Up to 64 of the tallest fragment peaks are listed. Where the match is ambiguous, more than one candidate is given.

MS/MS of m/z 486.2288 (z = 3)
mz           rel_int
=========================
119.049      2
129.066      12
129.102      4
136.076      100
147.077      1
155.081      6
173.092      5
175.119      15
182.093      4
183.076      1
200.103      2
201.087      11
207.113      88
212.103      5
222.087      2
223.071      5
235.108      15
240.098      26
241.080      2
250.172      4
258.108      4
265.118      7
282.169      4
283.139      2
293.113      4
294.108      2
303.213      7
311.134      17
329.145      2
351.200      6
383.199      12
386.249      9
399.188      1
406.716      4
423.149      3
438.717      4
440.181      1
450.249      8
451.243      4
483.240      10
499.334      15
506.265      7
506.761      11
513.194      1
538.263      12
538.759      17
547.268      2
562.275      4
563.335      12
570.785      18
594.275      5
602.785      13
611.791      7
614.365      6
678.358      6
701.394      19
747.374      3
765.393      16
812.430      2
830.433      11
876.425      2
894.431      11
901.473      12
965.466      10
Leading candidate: AYEQAESDIM[Oxidation]KR
Confidence: 0.99
PTMs: oxidation on M10; Backbone bonds with an ion: 10 of 11; Residues whose order the peaks leave open: A1-Y2
Peak annotations: [(175.12, "y1 +R"), (303.21, "y2 +K"), (450.25, "y3 +M[Oxidation]"), (563.34, "y4 +I"), (282.17, "y4(2+)"), (678.36, "y5 +D"), (765.39, "y6 +S"), (383.20, "y6(2+)"), (894.43, "y7 +E"), (965.47, "y8 +A"), (483.24, "y8(2+)"), (547.27, "y9(2+) +Q"), (611.79, "y10(2+) +E"), (235.11, "b2 +AY"), (386.25, "y3-CH4SO"), (499.33, "y4-CH4SO"), (250.17, "y4-CH4SO(2+)"), (614.37, "y5-CH4SO"), (701.39, "y6-CH4SO"), (747.37, "y6-H2O"), (351.20, "y6-CH4SO(2+)"), (830.43, "y7-CH4SO"), (876.43, "y7-H2O"), (438.72, "y7-H2O(2+)"), (901.47, "y8-CH4SO"), (451.24, "y8-CH4SO(2+)"), (538.26, "y9-H2O(2+)"), (538.76, "y9-NH3(2+)"), (602.79, "y10-H2O(2+)"), (207.11, "a2"), (173.09, "internal-AE-CO"), (183.08, "internal-AE-H2O"), (200.10, "internal-QA"), (201.09, "internal-AE"), (240.10, "internal-EQ-H2O"), (258.11, "internal-EQ"), (265.12, "internal-YE-CO"), (293.11, "internal-YE"), (311.13, "internal-EQA-H2O"), (329.15, "internal-EQA"), (136.08, "immonium Y")]

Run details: The sample was sourced from Homo sapiens. Peptides were fragmented with HCD.